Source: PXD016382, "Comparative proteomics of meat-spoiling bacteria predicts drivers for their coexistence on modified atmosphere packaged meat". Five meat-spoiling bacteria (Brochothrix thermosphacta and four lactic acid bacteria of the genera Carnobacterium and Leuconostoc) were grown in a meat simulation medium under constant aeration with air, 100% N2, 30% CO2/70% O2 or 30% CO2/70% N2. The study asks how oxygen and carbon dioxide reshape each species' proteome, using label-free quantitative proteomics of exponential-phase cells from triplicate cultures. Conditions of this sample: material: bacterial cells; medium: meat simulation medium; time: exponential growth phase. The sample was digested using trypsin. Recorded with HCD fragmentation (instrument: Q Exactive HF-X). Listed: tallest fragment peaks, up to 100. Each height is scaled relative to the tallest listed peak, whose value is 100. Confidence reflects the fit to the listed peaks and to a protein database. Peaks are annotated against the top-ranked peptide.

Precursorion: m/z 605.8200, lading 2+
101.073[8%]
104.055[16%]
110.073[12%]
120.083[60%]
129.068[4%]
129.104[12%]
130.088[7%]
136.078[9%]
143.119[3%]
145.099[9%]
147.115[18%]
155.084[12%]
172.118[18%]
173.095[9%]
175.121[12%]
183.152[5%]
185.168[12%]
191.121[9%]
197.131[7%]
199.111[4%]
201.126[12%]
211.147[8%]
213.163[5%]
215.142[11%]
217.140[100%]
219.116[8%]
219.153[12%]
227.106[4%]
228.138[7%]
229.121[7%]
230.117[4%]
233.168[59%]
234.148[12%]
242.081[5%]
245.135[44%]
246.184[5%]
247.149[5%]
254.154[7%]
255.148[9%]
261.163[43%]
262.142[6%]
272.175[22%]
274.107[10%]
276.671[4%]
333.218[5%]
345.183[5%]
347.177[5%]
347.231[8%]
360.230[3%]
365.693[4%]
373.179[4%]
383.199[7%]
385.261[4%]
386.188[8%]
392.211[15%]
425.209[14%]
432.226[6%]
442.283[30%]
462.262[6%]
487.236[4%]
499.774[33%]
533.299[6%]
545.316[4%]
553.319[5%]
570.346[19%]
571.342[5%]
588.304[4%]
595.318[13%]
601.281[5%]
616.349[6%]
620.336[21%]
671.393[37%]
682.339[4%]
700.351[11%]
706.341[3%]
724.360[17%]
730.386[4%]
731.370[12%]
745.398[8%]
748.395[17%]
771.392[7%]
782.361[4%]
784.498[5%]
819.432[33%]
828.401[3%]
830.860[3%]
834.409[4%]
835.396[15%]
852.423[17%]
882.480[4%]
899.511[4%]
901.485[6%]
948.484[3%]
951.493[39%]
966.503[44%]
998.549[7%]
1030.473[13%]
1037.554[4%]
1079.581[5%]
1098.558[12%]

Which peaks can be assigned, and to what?
| m/z | ion |
|---|---|
| 101.073 | imm Q |
| 104.055 | imm M |
| 120.083 | imm F |
| 129.104 | y1-H2O |
| 130.088 | y1-NH3 |
| 147.115 | y1 |
| 217.140 | a2 |
| 245.135 | b2 |
| 246.184 | y2 |
| 274.107 | internal SAD |
| 347.177 | internal FAQ |
| 347.231 | y3 |
| 365.693 | y7-H2O²⁺ |
| 462.262 | y4 |
| 533.299 | y5 |
| 620.336 | y6 |
| 730.386 | y7-H2O |
| 731.370 | y7-NH3 |
| 748.395 | y7 |
| 819.432 | y8 |
| 948.484 | y9-H2O |
| 966.503 | y9 |
| 1079.581 | y10 |

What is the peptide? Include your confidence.
MLFAQSADTVK (99%)
Probable co-eluting peptide: TFHTGGVAGSDITQGLPR, 3+, precursor 605.32. Ions: y1 175.121, y2 272.175, y3 385.261, b3 386.188, y4 442.283, b4 487.236, y5 570.346, b6 601.281, y6 671.393, b7 700.351, b8 771.392, y8 899.511, b11 1030.473